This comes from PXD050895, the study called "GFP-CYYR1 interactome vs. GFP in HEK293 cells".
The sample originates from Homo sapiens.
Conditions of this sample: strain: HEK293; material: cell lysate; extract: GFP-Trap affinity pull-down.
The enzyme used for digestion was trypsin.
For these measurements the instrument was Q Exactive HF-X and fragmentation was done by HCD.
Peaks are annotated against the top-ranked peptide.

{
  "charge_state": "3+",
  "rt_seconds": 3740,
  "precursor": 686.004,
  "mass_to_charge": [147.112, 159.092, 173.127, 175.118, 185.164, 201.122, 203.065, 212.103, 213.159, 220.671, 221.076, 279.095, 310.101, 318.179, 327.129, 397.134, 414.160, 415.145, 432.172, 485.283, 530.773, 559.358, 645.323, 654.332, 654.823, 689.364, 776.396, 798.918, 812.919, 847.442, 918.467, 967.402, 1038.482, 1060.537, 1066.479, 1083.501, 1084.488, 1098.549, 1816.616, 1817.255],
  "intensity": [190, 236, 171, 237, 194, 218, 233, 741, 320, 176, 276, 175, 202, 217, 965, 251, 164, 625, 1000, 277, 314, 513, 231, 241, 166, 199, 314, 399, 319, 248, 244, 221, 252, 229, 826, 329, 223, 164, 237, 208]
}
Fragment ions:
- y2 +DS, 221.076
- y4 +PN, 432.172
- b2 +YD, 279.095
- b9, 967.402
- b10 +V, 1066.479
- b12^2 +KL, 654.332
- b15^2 +FGL, 812.919
- b17^2 +PN, 918.467
- y2-H2O, 203.065
- y4-H2O, 414.160
- y4-NH3, 415.145
- b12-H2O^2, 645.323
- a10, 1038.482
- internal LFG, 318.179
- internal PND, 327.129
Candidates:
1. YDSSREAGTVKLFGLPNDS | 0.90
Formula: C89H138N24O32 | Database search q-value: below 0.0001 | Organism: Homo sapiens | Neutral mass: 2054.990 Da | Residues the ladder does not order: Y1-D2, S3-T9, K11-L12, F13-L15, P16-N17, D18-S19